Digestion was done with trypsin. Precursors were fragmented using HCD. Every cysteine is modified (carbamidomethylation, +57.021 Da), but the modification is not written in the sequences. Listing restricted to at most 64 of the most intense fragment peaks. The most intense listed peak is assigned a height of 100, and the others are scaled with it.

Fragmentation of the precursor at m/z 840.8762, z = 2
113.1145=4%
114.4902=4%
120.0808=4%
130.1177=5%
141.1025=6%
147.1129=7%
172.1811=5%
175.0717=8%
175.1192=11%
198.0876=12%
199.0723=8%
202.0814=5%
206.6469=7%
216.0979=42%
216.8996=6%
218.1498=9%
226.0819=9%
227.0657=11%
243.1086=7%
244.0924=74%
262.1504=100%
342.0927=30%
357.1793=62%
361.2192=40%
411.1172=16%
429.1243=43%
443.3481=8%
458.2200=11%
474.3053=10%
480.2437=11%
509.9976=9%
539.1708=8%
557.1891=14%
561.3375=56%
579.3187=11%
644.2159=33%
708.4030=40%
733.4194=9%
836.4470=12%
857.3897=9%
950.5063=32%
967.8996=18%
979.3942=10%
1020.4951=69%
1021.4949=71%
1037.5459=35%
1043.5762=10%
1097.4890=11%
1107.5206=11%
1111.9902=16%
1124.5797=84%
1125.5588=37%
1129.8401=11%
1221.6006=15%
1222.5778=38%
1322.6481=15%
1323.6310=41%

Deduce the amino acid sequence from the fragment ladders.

The 2+ precursor at m/z 840.8762 corresponds to a neutral mass of 1679.738 Da.

y series from the C-terminal end, starting value H2O + H+ (19.018):
y1 175.1192: +156.1014 = R
y2 262.1504: +87.0312 = S
y3 361.2192: +99.0688 = V
y4 474.3053: +113.0861 = L/I
y5 561.3375: +87.0322 = S
y6 708.4030: +147.0655 = F
y8 950.5063: +242.1033 = a gap that could be N + Q
y9 1037.5459: +87.0396 = S
y10 1124.5797: +87.0338 = S
Whole peptide (MH+) minus the last y ion: 556.17 = a gap that this step does not resolve

Reading the b ions from the N-terminus, with a proton (1.007) as the start:
b? 227.0657: +226.0584 = a gap that this step does not resolve
b? 342.0927: +115.0270 = D
b? 429.1243: +87.0316 = S
b? 557.1891: +128.0648 = Q
b? 644.2159: +87.0268 = S

Partial sequence: [gap 226.0584]DSQSS[gap 242.1033]FSLVSR. Any L could be I.

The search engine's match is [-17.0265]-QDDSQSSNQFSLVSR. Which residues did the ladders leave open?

226.0584: [-17.0265]-QD, 226.059 by calculation
242.1033: NQ, 242.102 by calculation
Whole peptide: calculated 1679.739 Da, measured 1679.738.

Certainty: high
Explained peaks: y1+ 175.12 | y2+ 262.15 | y3+ 361.22 | y4+ 474.31 | y5+ 561.34 | y6+ 708.40 | y8+ 950.51 | y9+ 1037.55 | y10+ 1124.58 | b2+ 227.07 | b3+ 342.09 | b4+ 429.12 | b5+ 557.19 | b6+ 644.22 | y12-NH3+ 1322.65 | b4-H2O+ 411.12 | b5-H2O+ 539.17 | a2+ 199.07 | internal-SS 175.07 | internal-SQ-H2O 198.09 | internal-SN 202.08 | internal-SQ 216.10 | internal-NQ 243.11 | immonium F 120.08